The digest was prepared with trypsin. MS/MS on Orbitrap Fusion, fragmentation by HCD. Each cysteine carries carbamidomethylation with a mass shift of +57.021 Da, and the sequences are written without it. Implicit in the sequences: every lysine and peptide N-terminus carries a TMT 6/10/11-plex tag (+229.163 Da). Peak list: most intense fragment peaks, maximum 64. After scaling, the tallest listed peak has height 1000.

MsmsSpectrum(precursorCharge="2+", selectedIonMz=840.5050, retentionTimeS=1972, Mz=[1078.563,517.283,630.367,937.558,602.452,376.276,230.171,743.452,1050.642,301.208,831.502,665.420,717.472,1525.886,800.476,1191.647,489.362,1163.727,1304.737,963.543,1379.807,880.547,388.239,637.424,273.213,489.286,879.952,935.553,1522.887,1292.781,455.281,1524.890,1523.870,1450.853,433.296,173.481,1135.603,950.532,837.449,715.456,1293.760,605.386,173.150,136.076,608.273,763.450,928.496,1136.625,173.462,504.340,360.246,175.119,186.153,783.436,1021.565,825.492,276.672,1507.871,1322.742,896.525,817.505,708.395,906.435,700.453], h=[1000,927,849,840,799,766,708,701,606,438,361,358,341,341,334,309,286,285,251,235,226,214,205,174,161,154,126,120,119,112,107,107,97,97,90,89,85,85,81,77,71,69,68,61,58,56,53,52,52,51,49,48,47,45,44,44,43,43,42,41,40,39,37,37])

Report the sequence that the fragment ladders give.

Precursor m/z = 840.5050, charge = 2+, neutral mass = 1678.995 Da.

y series from the C-terminal end, starting value H2O + H+ (19.018):
y1 376.276: +357.258 = K(+229.16)
y2 489.362: +113.086 = L/I
y3 602.452: +113.090 = L/I
y4 717.472: +115.020 = D
y5 880.547: +163.075 = Y
y6 937.558: +57.011 = G
y7 1050.642: +113.084 = L/I
y8 1163.727: +113.085 = L/I
y9 1292.781: +129.054 = E
y10 1379.807: +87.026 = S
What remains between the final y ion and the whole peptide (MH+)? 300.20 = A with the terminal +229.16

Take a proton (1.007) as the start and read the b series from the N-terminus:
b1 301.208: +300.201 = A with the terminal +229.16
b2 388.239: +87.031 = S
b3 517.283: +129.044 = E
b4 630.367: +113.084 = L/I
b5 743.452: +113.085 = L/I
b6 800.476: +57.024 = G
b7 963.543: +163.067 = Y
b8 1078.563: +115.020 = D
b9 1191.647: +113.084 = L/I
b10 1304.737: +113.090 = L/I
Last b ion to whole peptide (MH+, less water): 357.26 = K(+229.16)

This spectrum was matched to ASEILGYDLLK, which has a computed mass of 1678.991 Da. These steps cannot tell L from I.

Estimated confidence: 99%
Marked peaks: 1078.563 b8, 517.283 b3, 630.367 b4, 937.558 y6, 602.452 y3, 376.276 y1, 230.171 intact tag, 743.452 b5, 1050.642 y7, 301.208 b1, 831.502 precursor-H2O++, 717.472 y4, 800.476 b6, 1191.647 b9, 489.362 y2, 1163.727 y8, 1304.737 b10, 963.543 b7, 1379.807 y10, 880.547 y5, 388.239 b2, 273.213 a1, 489.286 a3, 1292.781 y9, 715.456 a5, 136.076 immonium Y, 360.246 a2, 700.453 y4-NH3